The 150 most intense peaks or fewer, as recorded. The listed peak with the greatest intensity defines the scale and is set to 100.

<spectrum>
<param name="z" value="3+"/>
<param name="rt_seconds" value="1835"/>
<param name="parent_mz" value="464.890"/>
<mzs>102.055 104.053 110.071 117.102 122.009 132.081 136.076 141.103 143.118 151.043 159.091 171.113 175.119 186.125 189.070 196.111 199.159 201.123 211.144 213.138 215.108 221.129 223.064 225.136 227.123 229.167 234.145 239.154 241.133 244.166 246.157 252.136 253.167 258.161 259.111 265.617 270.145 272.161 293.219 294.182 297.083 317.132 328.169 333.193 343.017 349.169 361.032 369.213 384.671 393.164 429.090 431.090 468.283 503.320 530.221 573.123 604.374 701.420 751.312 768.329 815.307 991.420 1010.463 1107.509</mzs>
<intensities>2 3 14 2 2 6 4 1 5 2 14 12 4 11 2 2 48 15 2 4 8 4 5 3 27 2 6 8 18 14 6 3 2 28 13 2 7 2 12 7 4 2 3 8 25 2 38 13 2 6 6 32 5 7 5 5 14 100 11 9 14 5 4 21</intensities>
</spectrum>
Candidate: WVPEITHHC(mmts)PK [high]
Molecular formula: C63H93N17O15S2
Theoretical neutral mass: 1391.6478 Da
Backbone bonds with an ion: 6 of 10
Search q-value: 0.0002
Observed mass: 1391.648 Da
Order taken from the database: W1-V2, E4-I5, T6-H7, P10-K11
Explained peaks: 102.055 [imm(E)], 110.071 [imm(H)], 159.091 [imm(W)], 244.166 [y2], 258.161 [a2], 265.617 [y4²⁺], 384.671 [y6²⁺], 393.164 [y3], 530.221 [y4], 751.312 [y6-NH3], 768.329 [y6], 1010.463 [y8], 1107.509 [y9]

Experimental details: Organism of origin: Acipenser baerii. Digestion: trypsin. Analysis was carried out on Orbitrap Exploris 480.